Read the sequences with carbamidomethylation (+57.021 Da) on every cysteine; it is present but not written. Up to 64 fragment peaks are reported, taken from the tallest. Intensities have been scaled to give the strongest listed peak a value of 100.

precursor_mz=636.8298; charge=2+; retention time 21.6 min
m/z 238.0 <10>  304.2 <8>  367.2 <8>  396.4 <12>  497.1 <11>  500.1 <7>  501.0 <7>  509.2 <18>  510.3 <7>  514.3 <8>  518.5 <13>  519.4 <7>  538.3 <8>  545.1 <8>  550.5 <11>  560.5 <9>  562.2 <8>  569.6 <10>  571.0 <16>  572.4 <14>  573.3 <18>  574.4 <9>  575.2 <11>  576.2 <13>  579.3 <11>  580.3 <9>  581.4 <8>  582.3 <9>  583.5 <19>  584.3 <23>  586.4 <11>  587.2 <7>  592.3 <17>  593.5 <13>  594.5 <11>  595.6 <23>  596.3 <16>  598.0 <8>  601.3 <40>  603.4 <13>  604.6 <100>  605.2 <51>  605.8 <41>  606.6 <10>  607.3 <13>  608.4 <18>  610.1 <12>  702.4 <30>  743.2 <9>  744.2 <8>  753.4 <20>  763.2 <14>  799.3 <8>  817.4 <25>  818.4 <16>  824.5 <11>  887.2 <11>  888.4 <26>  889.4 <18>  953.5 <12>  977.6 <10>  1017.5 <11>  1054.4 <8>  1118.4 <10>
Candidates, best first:
1) GPTEADELM(+15.99)K(+4.03)R(+6.02) [99%]
Modifications: oxidation on M9, a SILAC label on K10 and a heavy SILAC label on R11; Elemental formula: C45[13C]6H83[2H]4N15O20S; Mass error: +2.0 ppm; Intensity explained: 22%; Backbone bonds with an ion: 7 of 10; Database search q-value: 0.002; Protein: Glucose-6-phosphate 1-dehydrogenase (G6PD, P11413); Species: Homo sapiens; Measured neutral mass: 1271.645 Da
Annotation: 238.0 (b3-H2O), 367.2 (b4-H2O), 509.2 (y8^2), 573.3 (y4), 574.4 (y4 iso1), 608.4 (y10^2), 702.4 (y5), 817.4 (y6), 818.4 (y6 iso1), 888.4 (y7), 889.4 (y7 iso1), 1017.5 (y8), 1118.4 (y9)

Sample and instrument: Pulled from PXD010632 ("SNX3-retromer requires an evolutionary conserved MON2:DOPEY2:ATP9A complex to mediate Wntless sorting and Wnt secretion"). The sample derives from Homo sapiens. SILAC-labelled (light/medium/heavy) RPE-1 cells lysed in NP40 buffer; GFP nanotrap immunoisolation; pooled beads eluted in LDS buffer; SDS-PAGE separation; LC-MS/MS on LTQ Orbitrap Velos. Sample conditions: strain: RPE-1; material: cell lysate; extract: GFP nanotrap immunoprecipitation; silac channels: GFP (light), GFP-SNX3 (medium), GFP-SNX12 (heavy). The protease here was trypsin. Setup: LTQ Orbitrap Velos, CID. MS2 resolution: low (0.5 m/z tolerance).